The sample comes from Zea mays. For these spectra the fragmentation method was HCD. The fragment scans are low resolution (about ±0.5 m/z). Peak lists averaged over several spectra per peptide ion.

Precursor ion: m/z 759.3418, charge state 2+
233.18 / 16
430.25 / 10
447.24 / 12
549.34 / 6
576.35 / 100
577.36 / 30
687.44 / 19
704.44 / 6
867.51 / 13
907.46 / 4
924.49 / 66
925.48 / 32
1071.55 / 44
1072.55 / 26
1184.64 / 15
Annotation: 576.35 [y5], 704.44 [y6 +Q], 867.51 [y7 +Y], 924.49 [y8 +G], 1071.55 [y9 +F], 1184.64 [y10 +L], 447.24 [b4], 687.44 [y6-17], 907.46 [y8-17], 430.25 [b4-17], 577.36 [y5 13C], 925.48 [y8 13C], 1072.55 [y9 13C]
Call: GEM[Oxidation]LFGYQPC[Carbamidomethyl]ATK
P(correct): 99%
Alternative assignments: n/a
Share of listed intensity explained: 95%